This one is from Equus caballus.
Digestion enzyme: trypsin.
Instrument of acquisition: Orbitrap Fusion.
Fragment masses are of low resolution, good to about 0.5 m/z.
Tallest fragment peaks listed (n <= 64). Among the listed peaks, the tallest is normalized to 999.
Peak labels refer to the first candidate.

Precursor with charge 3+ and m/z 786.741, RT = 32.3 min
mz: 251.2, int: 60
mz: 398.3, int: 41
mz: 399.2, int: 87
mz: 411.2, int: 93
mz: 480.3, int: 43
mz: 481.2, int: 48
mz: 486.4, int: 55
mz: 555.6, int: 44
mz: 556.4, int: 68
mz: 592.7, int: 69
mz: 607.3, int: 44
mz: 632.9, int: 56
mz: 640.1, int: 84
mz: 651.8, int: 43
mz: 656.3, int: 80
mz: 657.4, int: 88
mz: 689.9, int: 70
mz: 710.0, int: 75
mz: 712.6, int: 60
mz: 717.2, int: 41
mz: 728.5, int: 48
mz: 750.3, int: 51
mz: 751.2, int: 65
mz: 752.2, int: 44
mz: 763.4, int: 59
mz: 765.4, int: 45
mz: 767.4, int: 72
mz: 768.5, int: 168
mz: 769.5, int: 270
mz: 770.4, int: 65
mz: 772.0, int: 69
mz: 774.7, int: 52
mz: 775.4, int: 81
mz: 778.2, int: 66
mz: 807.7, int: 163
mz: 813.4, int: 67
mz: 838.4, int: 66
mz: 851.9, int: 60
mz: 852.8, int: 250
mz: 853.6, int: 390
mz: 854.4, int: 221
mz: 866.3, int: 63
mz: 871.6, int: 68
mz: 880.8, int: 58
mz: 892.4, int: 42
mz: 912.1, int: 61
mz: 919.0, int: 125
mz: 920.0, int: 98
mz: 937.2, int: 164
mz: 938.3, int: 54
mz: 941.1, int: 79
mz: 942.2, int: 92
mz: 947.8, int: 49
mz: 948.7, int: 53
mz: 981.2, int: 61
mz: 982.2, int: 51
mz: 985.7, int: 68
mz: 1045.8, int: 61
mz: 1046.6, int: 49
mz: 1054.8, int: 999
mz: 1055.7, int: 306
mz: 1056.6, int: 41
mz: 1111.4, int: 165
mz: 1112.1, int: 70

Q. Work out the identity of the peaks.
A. b2 at 251.2, b3 at 398.3, y4 at 486.4, b11-H2O++ at 640.1, b5 at 656.3, b17+++ at 657.4, y6-H2O at 728.5, b13++ at 763.4, y14-H2O++ or y14-NH3++ at 807.7, b16++ at 937.2, y17++ at 981.2, b17++ at 985.7, y18++ at 1054.8, y19++ or b9 at 1111.4

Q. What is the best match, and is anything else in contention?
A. HIFEEARVEANQTSFLPIEK, 0.99